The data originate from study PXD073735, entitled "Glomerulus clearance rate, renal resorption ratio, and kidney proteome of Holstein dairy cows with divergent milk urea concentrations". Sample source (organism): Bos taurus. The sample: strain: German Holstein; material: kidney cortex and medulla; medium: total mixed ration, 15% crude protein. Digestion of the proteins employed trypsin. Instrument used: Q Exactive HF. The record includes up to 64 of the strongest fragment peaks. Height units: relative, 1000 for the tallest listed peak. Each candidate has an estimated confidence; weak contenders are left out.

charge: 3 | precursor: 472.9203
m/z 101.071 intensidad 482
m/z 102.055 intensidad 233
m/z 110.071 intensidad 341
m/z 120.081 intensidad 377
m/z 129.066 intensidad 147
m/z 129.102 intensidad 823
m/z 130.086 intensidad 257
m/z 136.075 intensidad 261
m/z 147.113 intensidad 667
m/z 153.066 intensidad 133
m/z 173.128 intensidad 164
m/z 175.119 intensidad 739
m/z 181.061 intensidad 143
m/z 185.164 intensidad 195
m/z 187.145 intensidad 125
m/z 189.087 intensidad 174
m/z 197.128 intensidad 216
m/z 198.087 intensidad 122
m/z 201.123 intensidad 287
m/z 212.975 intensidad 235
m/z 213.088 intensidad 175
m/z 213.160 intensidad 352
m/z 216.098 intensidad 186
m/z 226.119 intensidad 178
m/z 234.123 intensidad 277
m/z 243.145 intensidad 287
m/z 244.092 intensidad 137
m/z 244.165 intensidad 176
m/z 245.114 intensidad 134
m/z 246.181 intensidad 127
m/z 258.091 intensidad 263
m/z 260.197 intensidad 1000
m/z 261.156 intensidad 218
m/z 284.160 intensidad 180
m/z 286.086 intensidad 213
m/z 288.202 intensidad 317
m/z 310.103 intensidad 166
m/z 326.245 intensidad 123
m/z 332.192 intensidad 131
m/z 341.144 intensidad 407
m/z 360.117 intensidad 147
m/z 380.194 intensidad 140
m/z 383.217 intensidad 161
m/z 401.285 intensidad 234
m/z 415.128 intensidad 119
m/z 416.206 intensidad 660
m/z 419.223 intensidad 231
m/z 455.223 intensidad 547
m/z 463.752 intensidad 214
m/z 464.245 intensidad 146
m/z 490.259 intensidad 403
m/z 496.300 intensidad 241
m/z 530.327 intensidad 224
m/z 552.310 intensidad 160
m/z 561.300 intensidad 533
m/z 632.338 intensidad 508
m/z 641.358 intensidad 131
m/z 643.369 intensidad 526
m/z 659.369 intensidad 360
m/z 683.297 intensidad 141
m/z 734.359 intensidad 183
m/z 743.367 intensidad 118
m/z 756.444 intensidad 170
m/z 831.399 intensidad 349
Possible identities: {"QLQSISQAAASGGAK": "90%"}
PTMs: none
Chemical formula: C58H101N19O22
Calculated mass: 1415.7369 Da
Intensity explained: 28%
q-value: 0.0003
Source protein: Cytoplasmic dynein 1 heavy chain 1 (DYNC1H1, E1BDX8)
Location: 4513-4527
Residues the ladder does not order: Q1-Q7, G12-A14
Assigned peaks:
129.102  y1-H2O
147.113  y1
561.300  y7
632.338  y8
101.071  a1
490.259  y6
201.123  y2-NH3
130.086  y1-NH3
419.223  y5
216.098  internal ASG
552.310  b5-H2O
332.192  y4
198.087  internal ASG-H2O
743.367  y9-NH3